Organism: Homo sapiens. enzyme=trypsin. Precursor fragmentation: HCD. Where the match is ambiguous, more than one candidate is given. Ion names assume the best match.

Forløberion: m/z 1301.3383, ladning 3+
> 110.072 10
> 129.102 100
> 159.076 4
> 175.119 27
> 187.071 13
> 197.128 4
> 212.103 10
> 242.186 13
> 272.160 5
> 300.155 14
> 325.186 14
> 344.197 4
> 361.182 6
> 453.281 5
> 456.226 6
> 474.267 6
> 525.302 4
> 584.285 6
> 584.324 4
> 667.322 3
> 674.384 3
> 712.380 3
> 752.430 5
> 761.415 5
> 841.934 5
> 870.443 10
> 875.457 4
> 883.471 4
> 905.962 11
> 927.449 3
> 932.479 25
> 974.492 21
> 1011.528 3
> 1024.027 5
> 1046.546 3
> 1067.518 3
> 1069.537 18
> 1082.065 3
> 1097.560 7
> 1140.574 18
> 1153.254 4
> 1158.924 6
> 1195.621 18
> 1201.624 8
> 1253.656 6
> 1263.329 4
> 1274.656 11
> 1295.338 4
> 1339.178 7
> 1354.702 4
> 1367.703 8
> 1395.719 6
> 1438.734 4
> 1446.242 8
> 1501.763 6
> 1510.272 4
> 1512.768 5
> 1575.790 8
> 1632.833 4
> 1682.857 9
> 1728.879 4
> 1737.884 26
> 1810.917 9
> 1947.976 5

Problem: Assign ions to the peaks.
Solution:
y1	175.119
y3	361.182
y4	474.267
y6	674.384
y7	761.415
y8	875.457
y9	932.479
y10	1069.537
y11	1140.574
y12	1253.656
y13	1367.703
y14	1438.734
y16	1682.857
y16^2	841.934
y17^2	870.443
y18	1810.917
y18^2	905.962
y19	1947.976
y19^2	974.492
y20^2	1024.027
y21^2	1097.560
y23^2	1195.621
y25^2	1274.656
y26^2	1339.178
y27^2	1395.719
y28^2	1446.242
y29^2	1510.272
y30^2	1575.790
y33^2	1737.884
y34^3	1201.624
b2	187.071
b3	300.155
b5	525.302
b7	752.430
b8	883.471
b9	1011.528
b12	1354.702
b14	1512.768
b19^2	1046.546
b20^2	1082.065
y29-NH3^2	1501.763
y33-H2O^2	1728.879
a2	159.076
a3	272.160
prec-H2O^3	1295.338
int. PV	197.128
int. PN	212.103
int. IK	242.186
int. PNL	325.186
int. PVF	344.197
int. IKPN	453.281
int. PNLM	456.226
int. PNLMQ	584.285
imm. H	110.072

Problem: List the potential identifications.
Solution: DAIKPNLMQTLEGTPVFVHAGPFANIAHGNSSIIADR
Match probability: 99%
Other possibilities: none